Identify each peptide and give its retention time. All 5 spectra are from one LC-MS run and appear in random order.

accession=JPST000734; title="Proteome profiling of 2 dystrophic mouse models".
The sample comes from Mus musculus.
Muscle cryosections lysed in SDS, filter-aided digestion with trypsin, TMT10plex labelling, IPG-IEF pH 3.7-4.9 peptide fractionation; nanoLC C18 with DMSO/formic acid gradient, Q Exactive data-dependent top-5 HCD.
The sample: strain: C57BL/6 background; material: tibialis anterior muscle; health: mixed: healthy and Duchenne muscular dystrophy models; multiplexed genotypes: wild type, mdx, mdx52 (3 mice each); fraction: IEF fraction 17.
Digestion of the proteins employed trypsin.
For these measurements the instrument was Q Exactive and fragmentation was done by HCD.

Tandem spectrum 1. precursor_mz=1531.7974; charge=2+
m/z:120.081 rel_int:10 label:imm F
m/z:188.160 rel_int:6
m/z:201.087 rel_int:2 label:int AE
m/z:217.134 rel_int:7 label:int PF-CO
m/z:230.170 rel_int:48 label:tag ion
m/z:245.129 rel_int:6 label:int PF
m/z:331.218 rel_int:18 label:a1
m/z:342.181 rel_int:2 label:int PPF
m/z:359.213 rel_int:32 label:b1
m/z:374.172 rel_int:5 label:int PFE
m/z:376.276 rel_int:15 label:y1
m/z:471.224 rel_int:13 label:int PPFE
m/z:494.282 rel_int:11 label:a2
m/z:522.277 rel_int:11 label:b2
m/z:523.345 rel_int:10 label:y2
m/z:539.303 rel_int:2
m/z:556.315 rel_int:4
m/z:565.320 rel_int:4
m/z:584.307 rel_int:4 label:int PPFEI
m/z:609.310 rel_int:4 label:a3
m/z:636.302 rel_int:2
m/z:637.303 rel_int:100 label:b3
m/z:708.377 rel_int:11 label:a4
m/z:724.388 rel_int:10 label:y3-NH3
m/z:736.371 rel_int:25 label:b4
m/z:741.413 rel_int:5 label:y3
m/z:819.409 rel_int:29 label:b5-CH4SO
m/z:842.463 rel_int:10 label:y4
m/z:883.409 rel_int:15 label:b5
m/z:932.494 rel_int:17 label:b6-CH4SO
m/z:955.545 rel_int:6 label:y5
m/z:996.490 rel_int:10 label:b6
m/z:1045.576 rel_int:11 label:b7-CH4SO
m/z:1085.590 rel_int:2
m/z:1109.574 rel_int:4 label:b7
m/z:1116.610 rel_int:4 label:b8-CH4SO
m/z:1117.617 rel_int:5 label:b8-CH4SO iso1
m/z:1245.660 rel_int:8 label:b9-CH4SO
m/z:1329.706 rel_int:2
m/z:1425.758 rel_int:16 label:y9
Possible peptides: {"[TMT6plex]-EYDVM[Oxidation]LLAEVAGTPPFEITW[Dioxidation]FK[TMT6plex]": "90%"}
tR = 61.3 min

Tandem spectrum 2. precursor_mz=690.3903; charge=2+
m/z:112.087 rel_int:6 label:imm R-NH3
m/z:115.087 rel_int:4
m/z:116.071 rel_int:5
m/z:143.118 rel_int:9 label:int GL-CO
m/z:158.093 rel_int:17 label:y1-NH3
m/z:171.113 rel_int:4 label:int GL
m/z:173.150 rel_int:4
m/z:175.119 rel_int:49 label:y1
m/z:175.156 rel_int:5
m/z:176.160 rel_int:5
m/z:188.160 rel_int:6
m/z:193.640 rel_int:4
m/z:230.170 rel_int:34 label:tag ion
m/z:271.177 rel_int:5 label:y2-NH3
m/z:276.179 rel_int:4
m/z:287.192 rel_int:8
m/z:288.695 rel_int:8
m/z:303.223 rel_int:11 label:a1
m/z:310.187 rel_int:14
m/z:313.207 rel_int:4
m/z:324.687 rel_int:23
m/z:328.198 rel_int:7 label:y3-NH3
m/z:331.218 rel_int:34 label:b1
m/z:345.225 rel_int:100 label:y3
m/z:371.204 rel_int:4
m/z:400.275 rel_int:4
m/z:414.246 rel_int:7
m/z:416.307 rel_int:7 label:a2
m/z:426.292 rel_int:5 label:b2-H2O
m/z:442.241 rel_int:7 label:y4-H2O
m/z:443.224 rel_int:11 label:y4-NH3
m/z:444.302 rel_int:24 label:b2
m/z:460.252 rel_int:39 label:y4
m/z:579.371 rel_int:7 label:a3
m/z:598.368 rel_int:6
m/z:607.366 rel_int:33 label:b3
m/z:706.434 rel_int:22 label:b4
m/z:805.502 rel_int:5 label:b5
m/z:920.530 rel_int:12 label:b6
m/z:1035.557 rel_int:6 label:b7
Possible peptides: {"[TMT6plex]-TIYVVDN[Deamidated]GLR": "99%"}
tR = 46.6 min

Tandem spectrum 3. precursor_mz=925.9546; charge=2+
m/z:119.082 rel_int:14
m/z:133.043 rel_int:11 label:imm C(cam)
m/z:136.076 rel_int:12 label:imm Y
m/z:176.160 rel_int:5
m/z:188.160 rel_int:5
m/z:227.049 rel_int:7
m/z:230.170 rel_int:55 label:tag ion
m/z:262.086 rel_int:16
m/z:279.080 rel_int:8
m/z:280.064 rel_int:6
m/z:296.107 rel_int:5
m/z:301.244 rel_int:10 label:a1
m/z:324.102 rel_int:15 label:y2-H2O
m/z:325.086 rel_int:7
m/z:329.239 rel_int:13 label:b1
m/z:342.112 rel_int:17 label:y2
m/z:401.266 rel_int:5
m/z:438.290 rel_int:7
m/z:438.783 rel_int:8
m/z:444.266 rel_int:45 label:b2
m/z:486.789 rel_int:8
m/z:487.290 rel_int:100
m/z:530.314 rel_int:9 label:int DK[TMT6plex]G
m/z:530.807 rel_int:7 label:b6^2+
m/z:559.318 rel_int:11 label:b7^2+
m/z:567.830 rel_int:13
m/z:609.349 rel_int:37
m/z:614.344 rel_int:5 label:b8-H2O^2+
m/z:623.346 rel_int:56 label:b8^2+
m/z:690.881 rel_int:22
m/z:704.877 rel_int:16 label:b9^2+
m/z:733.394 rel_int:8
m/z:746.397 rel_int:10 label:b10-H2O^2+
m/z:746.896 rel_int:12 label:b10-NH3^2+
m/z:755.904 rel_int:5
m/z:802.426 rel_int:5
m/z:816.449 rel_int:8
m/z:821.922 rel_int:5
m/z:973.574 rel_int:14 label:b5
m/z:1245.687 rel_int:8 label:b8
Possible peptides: {"[TMT6plex]-VDK[TMT6plex]GDSGQYTC[Carbamidomethyl]Y": "99%"}
tR = 35.1 min

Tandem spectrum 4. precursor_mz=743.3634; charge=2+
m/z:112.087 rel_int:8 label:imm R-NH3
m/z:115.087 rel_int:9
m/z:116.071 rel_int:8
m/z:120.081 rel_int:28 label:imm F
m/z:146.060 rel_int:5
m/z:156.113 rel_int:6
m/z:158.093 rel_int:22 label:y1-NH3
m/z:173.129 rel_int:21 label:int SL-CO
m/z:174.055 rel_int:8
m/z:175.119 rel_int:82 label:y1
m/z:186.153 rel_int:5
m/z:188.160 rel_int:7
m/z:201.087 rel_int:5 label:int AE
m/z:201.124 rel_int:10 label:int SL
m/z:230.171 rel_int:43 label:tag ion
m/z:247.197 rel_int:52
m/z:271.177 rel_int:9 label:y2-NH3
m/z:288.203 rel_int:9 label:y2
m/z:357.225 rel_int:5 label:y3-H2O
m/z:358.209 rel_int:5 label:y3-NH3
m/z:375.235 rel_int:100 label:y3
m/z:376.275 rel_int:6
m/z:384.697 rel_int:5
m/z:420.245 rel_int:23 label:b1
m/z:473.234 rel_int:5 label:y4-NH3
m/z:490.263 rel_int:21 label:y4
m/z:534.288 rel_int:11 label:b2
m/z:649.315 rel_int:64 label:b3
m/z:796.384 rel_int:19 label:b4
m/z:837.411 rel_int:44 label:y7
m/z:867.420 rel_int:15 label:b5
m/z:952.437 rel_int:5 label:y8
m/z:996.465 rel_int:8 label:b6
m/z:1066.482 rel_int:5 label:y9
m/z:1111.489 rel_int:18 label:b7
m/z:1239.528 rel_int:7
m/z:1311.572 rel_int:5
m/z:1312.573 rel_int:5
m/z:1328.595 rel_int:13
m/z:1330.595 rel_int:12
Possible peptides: {"[TMT6plex]-W[Trp->Kynurenin]NDFAEDSLR": "90%"}
tR = 45.3 min

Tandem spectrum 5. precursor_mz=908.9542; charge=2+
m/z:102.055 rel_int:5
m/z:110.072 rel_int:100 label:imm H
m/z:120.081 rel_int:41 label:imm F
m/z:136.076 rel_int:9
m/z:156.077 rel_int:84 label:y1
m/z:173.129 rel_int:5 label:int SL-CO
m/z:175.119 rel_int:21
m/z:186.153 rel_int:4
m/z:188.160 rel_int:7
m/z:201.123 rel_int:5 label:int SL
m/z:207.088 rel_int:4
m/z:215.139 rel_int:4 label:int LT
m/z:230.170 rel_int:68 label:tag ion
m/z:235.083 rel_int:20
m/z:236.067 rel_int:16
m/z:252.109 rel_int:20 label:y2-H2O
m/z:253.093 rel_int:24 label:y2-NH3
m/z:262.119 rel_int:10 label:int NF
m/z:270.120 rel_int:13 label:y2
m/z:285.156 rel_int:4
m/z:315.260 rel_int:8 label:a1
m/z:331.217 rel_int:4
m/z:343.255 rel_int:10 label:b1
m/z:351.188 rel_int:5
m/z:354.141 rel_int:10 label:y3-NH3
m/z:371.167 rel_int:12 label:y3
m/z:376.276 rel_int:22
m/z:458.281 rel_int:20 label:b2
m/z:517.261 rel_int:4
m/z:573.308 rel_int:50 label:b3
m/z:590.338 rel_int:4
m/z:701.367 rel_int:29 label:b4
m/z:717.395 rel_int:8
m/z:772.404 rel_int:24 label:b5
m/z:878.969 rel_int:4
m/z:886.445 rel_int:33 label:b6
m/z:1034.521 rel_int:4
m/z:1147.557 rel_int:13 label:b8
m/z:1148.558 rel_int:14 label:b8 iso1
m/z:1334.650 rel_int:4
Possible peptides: {"[TMT6plex]-LDDQANFNVSLTNH": "99%"}
tR = 49.5 min